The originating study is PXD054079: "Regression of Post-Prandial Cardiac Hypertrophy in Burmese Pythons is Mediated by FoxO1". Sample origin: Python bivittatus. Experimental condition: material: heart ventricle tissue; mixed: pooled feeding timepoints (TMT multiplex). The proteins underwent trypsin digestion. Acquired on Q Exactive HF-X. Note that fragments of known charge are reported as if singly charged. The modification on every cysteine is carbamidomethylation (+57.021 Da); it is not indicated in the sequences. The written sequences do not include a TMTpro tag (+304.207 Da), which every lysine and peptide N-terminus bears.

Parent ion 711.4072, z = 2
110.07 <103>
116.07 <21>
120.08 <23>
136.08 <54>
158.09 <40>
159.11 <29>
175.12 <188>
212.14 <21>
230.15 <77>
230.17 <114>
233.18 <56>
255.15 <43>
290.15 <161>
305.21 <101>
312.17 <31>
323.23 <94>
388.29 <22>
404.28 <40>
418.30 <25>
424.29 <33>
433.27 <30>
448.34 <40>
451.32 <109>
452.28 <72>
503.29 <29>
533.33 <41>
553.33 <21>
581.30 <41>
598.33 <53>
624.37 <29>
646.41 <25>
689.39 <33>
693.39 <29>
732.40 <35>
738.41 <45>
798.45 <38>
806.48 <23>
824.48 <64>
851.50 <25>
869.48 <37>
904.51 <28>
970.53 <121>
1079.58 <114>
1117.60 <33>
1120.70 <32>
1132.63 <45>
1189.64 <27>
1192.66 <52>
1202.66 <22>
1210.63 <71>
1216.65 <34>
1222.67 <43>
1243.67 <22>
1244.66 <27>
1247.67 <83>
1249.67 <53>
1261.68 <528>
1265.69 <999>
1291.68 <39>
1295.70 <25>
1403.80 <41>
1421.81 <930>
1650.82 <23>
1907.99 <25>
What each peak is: [(120.08, "F immonium"), (158.09, "y(1)-NH3"), (175.12, "y(1)"), (255.15, "y(2)-NH3"), (305.21, "tag ion"), (312.17, "y(3)-NH3"), (424.29, "a(1)"), (452.28, "b(1)"), (553.33, "b(2)"), (581.30, "y(6)-NH3"), (598.33, "y(6)"), (624.37, "b(3)"), (693.39, "b(4)-H2O"), (798.45, "y(8)"), (806.48, "b(5)-H2O"), (824.48, "b(5)"), (869.48, "y(9)"), (970.53, "y(10)"), (1132.63, "b(9)-H2O"), (1421.81, "precursor")]
Possible peptides: {"FTASLPATGPR": "firm"}
Intensity explained: 36%
Backbone bonds with an ion: 5 of 10
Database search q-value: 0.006
Protein's organism: Python bivittatus
Stretches of unproven order: S4-L5, P6-P10